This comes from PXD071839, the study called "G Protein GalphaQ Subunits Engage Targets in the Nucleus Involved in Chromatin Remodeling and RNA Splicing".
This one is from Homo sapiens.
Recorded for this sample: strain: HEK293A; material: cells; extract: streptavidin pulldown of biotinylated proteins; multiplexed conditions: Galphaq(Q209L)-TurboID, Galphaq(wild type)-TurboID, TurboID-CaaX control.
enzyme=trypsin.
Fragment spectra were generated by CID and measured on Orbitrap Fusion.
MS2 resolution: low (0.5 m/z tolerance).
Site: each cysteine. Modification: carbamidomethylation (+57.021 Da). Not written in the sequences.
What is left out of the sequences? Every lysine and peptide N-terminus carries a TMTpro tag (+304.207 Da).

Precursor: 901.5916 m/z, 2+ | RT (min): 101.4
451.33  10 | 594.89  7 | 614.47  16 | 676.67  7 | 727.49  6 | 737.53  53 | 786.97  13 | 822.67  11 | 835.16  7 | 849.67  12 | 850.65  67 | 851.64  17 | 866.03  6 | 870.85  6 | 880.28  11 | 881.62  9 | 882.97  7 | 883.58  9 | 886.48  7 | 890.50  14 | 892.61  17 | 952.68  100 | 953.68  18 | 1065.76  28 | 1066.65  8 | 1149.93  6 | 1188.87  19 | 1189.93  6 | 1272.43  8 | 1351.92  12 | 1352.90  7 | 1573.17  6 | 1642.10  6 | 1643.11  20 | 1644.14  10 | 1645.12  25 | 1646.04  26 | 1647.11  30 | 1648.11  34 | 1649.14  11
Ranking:
1. KIPQLYK (confidence 95%)
Mods: only the fixed ones | Monoisotopic mass: 1801.1647 Da | Mass error: +2.2 ppm | Matched intensity: 59% | From protein: Dedicator of cytokinesis protein 7 (DOCK7, Q96N67) | Position in protein: 2112-2118 | Order taken from the database: P3-Q4
Annotation: y1 (451.33); y2 (614.47); y3 (727.49); y5 (952.68); y6 (1065.76); b1 (737.53); b2 (850.65); b5 (1188.87); b5^2 (594.89); b6 (1351.92); b6^2 (676.67); a2 (822.67); precursor-H2O^2 (892.61); b2+i (851.64); y5+i (953.68); y6+i (1066.65); b5+i (1189.93); b6+i (1352.90)